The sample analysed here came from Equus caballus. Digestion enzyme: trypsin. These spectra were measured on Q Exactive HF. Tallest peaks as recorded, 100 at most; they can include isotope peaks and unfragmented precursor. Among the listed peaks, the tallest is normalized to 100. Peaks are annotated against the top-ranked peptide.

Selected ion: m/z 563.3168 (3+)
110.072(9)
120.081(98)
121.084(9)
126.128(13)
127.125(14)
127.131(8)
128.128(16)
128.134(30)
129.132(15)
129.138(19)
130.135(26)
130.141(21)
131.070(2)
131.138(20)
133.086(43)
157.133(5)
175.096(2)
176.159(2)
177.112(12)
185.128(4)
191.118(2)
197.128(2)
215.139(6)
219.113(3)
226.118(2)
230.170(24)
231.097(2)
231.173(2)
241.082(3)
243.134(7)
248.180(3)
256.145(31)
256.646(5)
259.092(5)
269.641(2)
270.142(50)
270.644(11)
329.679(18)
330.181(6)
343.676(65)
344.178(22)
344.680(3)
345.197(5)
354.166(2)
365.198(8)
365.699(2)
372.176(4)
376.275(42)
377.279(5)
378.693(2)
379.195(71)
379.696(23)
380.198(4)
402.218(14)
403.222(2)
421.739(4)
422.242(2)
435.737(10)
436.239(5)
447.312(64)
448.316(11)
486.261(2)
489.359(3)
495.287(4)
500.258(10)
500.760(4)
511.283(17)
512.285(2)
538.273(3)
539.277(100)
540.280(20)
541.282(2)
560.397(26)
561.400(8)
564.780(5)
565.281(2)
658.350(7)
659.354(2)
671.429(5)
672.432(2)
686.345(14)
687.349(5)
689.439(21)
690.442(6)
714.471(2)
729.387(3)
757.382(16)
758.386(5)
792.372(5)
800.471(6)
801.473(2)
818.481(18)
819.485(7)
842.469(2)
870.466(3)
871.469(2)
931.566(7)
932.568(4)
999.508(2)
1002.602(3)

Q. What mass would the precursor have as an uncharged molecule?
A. Computed: 1686.929 Da. Method: (m/z − 1.00728) × 3.

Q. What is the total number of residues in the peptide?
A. 11 residues long.

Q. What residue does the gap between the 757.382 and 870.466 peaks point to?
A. It works out to 113.084, which fits leucine or isoleucine (L/I) (residue mass 113.084).

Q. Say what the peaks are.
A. 110.072 is immonium H, 120.081 is immonium F, 121.084 is immonium F M+1, 126.128 is tag reporter, 127.125 is tag reporter, 127.131 is tag reporter, 128.128 is tag reporter, 128.134 is tag reporter, 129.132 is tag reporter, 129.138 is tag reporter, 130.135 is tag reporter, 130.141 is tag reporter, 131.138 is tag reporter, 157.133 is AL-28 internal, 185.128 is AL internal, 191.118 is FA-28 internal, 215.139 is LE-28 internal, 219.113 is FA internal, 230.170 is cleaved tag, 231.097 is EE-28 internal, 231.173 is cleaved tag M+1, 241.082 is EE-18 internal, 243.134 is LE internal, 259.092 is EE internal, 270.142 is b3(2+), 270.644 is b3(2+) M+1, 343.676 is b4(2+), 344.178 is b4(2+) M+1, 344.680 is b4(2+) M+2, 345.197 is b1, 354.166 is LEE-18 internal, 372.176 is LEE internal, 376.275 is y1, 377.279 is y1 M+1, 379.195 is b5(2+), 379.696 is b5(2+) M+1, 380.198 is b5(2+) M+2, 402.218 is b2, 403.222 is b2 M+1, 435.737 is b6(2+), 436.239 is b6(2+) M+1, 447.312 is y2, 448.316 is y2 M+1, 500.258 is b7(2+), 500.760 is b7(2+) M+1, 511.283 is a3, 512.285 is a3 M+1, 539.277 is b3, 540.280 is b3 M+1, 541.282 is b3 M+2, 560.397 is y3, 561.400 is y3 M+1, 658.350 is a4, 659.354 is a4 M+1, 671.429 is y4-18, 672.432 is y4-18 M+1, 686.345 is b4, 687.349 is b4 M+1, 689.439 is y4, 690.442 is y4 M+1, 729.387 is a5, 757.382 is b5, 758.386 is b5 M+1, 800.471 is y5-18, 801.473 is y5-18 M+1, 818.481 is y5, 819.485 is y5 M+1, 842.469 is a6, 870.466 is b6, 871.469 is b6 M+1, 931.566 is y6, 932.568 is y6 M+1, 999.508 is b7, 1002.602 is y7

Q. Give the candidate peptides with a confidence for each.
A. (tmt)-DGHFALEELAK(tmt) (confidence 99%)

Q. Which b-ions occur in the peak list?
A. b1, b2, b3, b4, b5, b6 and b7.

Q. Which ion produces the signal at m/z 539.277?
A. Identity of m/z 539.277: b3 - the first 3 residues (DGH), charge 1+.

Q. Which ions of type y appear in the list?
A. y1, y2, y3, y4, y5, y6 and y7.

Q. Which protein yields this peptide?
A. Uroporphyrinogen decarboxylase (UROD, A0A3Q2I0X0), residues 356 to 366.